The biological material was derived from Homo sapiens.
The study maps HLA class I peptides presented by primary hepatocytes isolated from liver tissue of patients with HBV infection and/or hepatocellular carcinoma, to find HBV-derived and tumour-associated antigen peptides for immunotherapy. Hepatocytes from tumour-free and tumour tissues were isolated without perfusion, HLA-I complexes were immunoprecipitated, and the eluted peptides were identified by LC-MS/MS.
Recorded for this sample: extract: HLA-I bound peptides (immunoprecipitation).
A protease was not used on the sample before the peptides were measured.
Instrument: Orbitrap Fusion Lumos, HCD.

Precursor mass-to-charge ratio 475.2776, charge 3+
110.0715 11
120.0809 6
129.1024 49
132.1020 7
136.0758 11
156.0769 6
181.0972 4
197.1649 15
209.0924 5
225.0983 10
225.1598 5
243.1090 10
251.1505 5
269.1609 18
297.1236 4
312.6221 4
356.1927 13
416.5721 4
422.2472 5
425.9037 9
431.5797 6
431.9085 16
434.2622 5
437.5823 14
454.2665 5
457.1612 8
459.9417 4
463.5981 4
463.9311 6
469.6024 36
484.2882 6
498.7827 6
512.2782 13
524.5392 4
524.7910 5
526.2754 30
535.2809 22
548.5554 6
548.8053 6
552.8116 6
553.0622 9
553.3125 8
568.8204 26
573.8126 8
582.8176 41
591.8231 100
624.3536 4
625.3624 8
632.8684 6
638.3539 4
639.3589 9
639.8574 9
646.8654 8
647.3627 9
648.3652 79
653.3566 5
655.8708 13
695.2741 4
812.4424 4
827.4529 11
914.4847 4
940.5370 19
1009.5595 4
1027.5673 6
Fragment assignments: 132.1020 -> y1 | 269.1609 -> y2 | 356.1927 -> y3 | 484.2882 -> y4 | 434.2622 -> y7++ | 498.7827 -> y8++ | 591.8231 -> y9++ | 648.3652 -> y10++ | 827.4529 -> b6 | 940.5370 -> b7 | 646.8654 -> b10++ | 251.1505 -> y2-H2O | 582.8176 -> y9-H2O++ | 639.3589 -> y10-H2O++ | 639.8574 -> y10-NH3++ | 225.1598 -> b2-NH3 | 638.3539 -> b10-NH3++ | 469.6024 -> prec-NH3+++ | 225.0983 -> internal-SH | 110.0715 -> imm(H) | 647.3627 -> b10++ M+1
Peptide matches:
  KLWERNIKSHL 99%
Modified residues: none
Monoisotopic mass: 1422.8096 Da
Backbone bonds with an ion: 9 of 10
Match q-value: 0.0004
From protein: PEST proteolytic signal-containing nuclear protein (PCNP, Q8WW12)
Organism: Homo sapiens
Order taken from the database: R5-N6